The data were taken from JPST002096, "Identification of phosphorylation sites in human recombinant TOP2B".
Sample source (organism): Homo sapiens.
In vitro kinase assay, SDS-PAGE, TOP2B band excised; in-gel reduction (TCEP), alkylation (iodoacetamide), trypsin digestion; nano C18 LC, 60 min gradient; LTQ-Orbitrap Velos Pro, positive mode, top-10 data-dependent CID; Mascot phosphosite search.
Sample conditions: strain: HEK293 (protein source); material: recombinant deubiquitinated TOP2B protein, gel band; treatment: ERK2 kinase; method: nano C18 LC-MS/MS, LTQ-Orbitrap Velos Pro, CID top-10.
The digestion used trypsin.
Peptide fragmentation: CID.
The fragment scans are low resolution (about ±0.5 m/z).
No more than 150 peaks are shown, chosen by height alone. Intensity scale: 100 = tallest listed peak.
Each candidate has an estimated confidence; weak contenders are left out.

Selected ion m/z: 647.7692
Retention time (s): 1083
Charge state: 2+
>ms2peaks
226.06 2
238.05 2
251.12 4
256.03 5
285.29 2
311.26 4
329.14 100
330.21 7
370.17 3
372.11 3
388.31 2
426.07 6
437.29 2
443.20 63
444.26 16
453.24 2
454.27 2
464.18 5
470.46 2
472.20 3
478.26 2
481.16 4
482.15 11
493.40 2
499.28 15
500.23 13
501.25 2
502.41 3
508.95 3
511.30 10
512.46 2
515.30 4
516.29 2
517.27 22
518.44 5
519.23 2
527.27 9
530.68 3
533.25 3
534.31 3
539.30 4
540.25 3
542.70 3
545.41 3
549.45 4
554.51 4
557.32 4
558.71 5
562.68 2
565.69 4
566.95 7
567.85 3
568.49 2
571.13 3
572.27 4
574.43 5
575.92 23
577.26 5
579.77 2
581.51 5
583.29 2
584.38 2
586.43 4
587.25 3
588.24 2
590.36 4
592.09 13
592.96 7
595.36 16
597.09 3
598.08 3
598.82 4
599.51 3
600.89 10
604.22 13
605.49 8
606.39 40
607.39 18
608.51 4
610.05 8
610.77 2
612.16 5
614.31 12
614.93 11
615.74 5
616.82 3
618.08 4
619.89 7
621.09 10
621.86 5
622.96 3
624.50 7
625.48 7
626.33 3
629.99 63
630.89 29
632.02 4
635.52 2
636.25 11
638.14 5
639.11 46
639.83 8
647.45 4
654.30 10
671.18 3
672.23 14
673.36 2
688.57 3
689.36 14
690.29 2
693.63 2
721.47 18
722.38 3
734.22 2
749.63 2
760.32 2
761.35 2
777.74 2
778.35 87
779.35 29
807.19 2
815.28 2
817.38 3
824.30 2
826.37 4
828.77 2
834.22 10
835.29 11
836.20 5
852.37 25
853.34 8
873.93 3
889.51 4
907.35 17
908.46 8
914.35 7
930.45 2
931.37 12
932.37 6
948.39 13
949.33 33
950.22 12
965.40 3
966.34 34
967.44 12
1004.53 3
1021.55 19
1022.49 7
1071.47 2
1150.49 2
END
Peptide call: GSENEGDYNPGR
Estimated confidence: 0.99
Chemical formula: C51H75N17O23
Monoisotopic mass: 1293.5222 Da
Precursor mass error: +1.3 ppm
Bonds covered: 8 of 11
Protein match: DNA topoisomerase 2-beta (TOP2B, Q02880)
Observed mass: 1293.524 Da
Specificity: one end was not made by the enzyme
Order not shown by the fragments: G1-S2, P10-R12
Assigned peaks:
y3	329.14
b4-H2O	370.17
y4	443.20
y4 13C	444.26
b5-H2O	499.28
y9++	511.30
b5	517.27
b5 13C	518.44
y10++	575.92
y5	606.39
y5 13C	607.39
precursor-H2O++	639.11
b7-NH3	672.23
b7-NH3 13C	673.36
b7	689.36
b7 13C	690.29
y6	721.47
y6 13C	722.38
y7	778.35
y7 13C	779.35
b8-H2O	834.22
b8-NH3	835.29
b8-NH3 13C	836.20
b8	852.37
b8 13C	853.34
y8	907.35
y8 13C	908.46
b9-H2O	948.39
b9-NH3	949.33
b9-NH3 13C	950.22
b9	966.34
b9 13C	967.44
y9	1021.55
y9 13C	1022.49
y10	1150.49